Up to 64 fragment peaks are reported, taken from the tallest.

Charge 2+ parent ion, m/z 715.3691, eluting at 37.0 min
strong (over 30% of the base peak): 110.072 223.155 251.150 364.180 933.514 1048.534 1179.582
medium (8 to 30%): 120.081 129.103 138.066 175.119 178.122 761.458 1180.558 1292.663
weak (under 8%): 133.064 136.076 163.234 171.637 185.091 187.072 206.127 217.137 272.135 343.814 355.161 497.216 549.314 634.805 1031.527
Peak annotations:
110.07 imm. H
120.08 imm. F
175.12 y1
223.16 a2
251.15 b2
272.14 y2-NH3
364.18 b3-H2O
497.22 b4
549.31 y4
933.51 y8
1048.53 y9
1179.58 y10
1292.66 y11
Interpretation: HLMDGDIVLFNR, probability 99%
Modifications: none | Theoretical neutral mass: 1428.7184 Da | Mass error: +3.7 ppm | Backbone bonds with an ion: 6 of 11 | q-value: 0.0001 | Measured neutral mass: 1428.724 Da

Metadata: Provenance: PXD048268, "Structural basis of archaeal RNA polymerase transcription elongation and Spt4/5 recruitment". Taxon: Pyrococcus furiosus. Conditions of this sample: material: His-tag affinity eluate from cell lysate; genotype: His-tagged rpoD (RNA polymerase subunit D); treatment: pulldown bait: His-tagged RNA polymerase; time: 12 hours growth; medium: half-strength SME with yeast extract, peptone, pyruvate; setting: 95 °C, anaerobic. The peptides result from digestion with trypsin. Instrument: Q Exactive HF.